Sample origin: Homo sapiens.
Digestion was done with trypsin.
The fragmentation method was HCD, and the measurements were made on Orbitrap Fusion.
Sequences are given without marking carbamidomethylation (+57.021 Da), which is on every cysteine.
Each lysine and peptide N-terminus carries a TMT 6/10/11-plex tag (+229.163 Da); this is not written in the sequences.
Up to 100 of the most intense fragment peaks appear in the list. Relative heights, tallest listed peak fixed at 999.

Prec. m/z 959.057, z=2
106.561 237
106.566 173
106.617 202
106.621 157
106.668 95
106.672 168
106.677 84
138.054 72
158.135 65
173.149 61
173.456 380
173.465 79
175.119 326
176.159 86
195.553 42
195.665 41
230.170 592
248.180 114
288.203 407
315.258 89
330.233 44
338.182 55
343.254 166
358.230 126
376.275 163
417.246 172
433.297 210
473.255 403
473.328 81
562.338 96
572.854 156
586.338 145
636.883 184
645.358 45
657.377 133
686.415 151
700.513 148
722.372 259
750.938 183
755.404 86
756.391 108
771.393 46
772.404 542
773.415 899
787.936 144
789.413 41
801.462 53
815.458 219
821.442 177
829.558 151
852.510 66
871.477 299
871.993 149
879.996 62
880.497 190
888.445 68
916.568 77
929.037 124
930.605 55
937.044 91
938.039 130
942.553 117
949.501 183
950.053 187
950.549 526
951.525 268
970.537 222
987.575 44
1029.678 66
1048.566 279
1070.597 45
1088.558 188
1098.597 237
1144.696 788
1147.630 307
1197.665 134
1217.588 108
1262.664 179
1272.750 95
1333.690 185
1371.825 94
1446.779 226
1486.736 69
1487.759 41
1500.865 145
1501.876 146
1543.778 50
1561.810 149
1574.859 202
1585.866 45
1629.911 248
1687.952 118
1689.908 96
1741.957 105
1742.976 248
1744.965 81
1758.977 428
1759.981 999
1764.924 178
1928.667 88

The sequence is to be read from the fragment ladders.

The precursor at m/z 959.057 with charge 2+ has a neutral mass of 1916.099 Da.

Here is the y series, read from the C-terminus and starting from water plus a proton (19.018):
y1 175.119: +156.101 = R
y2 288.203: +113.084 = L/I
y3 417.246: +129.043 = E
y5 645.358: +228.112 = possibly D + L/I, or E + V, or M + P
y6 773.415: +128.057 = Q
y7 888.445: +115.030 = D
y9 1088.558: +200.113 = possibly L/I + S, or T + V
y10 1217.588: +129.030 = E
y11 1574.859: +357.271 = K(+229.16)
Step from the final y ion to the whole peptide (MH+): 342.25 = L/I with the terminal +229.16

b ladder as read from the N-terminus, with a proton (1.007) as the base:
b1 343.254: +342.247 = L/I with the terminal +229.16
b2 700.513: +357.259 = K(+229.16)
b3 829.558: +129.045 = E
b4 930.605: +101.047 = T
b5 1029.678: +99.073 = V
b6 1144.696: +115.018 = D
b7 1272.750: +128.054 = Q
b8 1371.825: +99.075 = V
b9 1500.865: +129.040 = E
b10 1629.911: +129.046 = E
Last b ion to whole peptide (MH+, less water): 269.19 = possibly L/I + R

We match the spectrum to IKETVDQVEELR, calculated mass 1916.098 Da. Telling L from I takes more than these masses.

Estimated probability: 0.99
Fragment ions: 175.12 = y1, 288.20 = y2, 417.25 = y3, 645.36 = y5, 773.42 = y6, 888.45 = y7, 1088.56 = y9, 1217.59 = y10, 1574.86 = y11, 787.94 = y11^2+, 343.25 = b1, 700.51 = b2, 829.56 = b3, 930.61 = b4, 1029.68 = b5, 1144.70 = b6, 572.85 = b6^2+, 1272.75 = b7, 636.88 = b7^2+, 1371.83 = b8, 686.42 = b8^2+, 1500.87 = b9, 750.94 = b9^2+, 1629.91 = b10, 815.46 = b10^2+, 871.99 = b11^2+, 755.40 = y6-18, 756.39 = y6-17, 315.26 = a1, 950.05 = prec-18^2+, 950.55 = prec-17^2+, 230.17 = tag ion, 1501.88 = b9 isotope
Likely also present: QDLADVVQVCEGK (2+), giving 376.28 = y1, 433.30 = y2, 473.26 = b2, 562.34 = y3, 586.34 = b3, 657.38 = b4, 722.37 = y4, 772.40 = b5, 821.44 = y5, 871.48 = b6, 949.50 = y6, 970.54 = b7, 1048.57 = y7, 1098.60 = b8, 1147.63 = y8, 1197.67 = b9, 1262.66 = y9, 1333.69 = y10, 1446.78 = y11, 1486.74 = b11, 1561.81 = y12